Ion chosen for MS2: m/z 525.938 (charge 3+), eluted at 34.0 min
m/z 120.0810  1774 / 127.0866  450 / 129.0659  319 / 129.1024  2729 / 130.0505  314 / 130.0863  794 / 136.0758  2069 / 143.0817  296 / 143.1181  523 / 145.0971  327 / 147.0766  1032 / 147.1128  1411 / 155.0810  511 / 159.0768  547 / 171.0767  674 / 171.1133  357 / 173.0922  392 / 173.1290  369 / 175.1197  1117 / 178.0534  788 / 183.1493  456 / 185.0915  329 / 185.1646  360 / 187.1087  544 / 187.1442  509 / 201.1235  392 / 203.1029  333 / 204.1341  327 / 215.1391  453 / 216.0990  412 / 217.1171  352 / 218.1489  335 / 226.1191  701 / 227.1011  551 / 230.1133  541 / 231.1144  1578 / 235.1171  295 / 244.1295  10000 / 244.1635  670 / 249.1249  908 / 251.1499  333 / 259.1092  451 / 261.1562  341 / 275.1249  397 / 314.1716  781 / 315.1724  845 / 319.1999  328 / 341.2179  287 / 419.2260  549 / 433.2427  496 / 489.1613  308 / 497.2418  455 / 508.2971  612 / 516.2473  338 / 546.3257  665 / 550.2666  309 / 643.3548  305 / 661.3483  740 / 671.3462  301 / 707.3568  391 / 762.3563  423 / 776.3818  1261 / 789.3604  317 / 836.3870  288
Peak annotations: y1 (147.11); y2 (204.13); y3 (261.16); y5 (419.23); y6 (550.27); b5 (671.35); y1-H2O (129.10); y1-NH3 (130.09); y2-NH3 (187.11); y3-NH3 (244.13); y4-NH3 (315.17); y8-NH3 (789.36); a5 (643.35); SAG internal (216.10); Imm-Y (136.08)
Likeliest peptide: KLEHYVQQMSAGGK
How sure: 0.99
Chemical formula: C68H110N20O21S
Theoretical neutral mass: 1574.7875 Da
Explained intensity: 44%
Bonds covered: 6 of 13
Order not fixed by the main ion series: K1-Y5, V6-Q8, S10-A11

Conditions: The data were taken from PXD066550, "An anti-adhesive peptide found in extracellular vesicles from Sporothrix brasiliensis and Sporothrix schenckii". Species: Sporothrix sp. Proteolysis was carried out with trypsin. Run on Orbitrap Exploris 480, fragmented with HCD.